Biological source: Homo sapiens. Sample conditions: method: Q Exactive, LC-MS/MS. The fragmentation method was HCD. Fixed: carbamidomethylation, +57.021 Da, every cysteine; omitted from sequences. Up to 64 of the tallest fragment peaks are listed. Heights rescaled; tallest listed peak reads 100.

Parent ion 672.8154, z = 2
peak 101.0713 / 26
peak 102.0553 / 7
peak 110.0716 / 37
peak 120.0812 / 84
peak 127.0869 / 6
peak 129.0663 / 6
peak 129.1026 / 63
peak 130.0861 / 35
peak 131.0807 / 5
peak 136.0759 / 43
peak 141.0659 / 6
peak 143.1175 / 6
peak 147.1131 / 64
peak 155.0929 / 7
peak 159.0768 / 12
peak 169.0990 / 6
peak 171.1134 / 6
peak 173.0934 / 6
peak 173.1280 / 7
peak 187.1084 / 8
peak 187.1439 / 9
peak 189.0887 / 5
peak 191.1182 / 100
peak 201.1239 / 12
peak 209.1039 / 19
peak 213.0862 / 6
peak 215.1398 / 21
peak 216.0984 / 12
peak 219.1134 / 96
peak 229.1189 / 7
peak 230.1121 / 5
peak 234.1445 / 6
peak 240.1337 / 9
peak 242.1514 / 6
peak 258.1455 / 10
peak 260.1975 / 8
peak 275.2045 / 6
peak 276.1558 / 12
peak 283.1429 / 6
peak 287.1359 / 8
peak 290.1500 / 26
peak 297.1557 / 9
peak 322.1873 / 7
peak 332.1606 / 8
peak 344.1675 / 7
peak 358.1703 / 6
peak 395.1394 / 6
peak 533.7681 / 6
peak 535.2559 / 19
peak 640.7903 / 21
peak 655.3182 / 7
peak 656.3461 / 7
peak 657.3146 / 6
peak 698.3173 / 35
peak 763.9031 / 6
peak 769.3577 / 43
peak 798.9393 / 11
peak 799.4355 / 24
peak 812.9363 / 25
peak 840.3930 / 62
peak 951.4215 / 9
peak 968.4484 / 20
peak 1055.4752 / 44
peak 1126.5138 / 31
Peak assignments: [(147.1131, "y1 +K"), (276.1558, "y2 +E"), (535.2559, "y4 +CV"), (698.3173, "y5 +Y"), (769.3577, "y6 +A"), (840.3930, "y7 +A"), (968.4484, "y8 +Q"), (1055.4752, "y9 +S"), (1126.5138, "y10 +A"), (219.1134, "b2 +AF"), (290.1500, "b3 +A"), (129.1026, "y1-H2O"), (130.0861, "y1-NH3"), (258.1455, "y2-H2O"), (951.4215, "y8-NH3"), (191.1182, "a2"), (131.0807, "internal-AS-CO"), (141.0659, "internal-AS-H2O"), (159.0768, "internal-AS"), (201.1239, "internal-VE-CO"), (216.0984, "internal-SQ"), (229.1189, "internal-VE"), (287.1359, "internal-ASQ"), (358.1703, "internal-ASQA"), (395.1394, "internal-AYC"), (101.0713, "Q immonium"), (102.0553, "E immonium"), (120.0812, "F immonium"), (136.0759, "Y immonium")]
Proposed peptide: AFASQAAYCVEK
Match probability: 0.99
Modified residues: only the fixed ones
Calculated mass: 1343.6180 Da
Matched intensity: 72%
Bond coverage: 9 of 11
Protein match: 3-ketoacyl-CoA thiolase, peroxisomal (ACAA1, P09110)
Protein positions: 347-358
Order taken from the database: A1-F2, C9-V10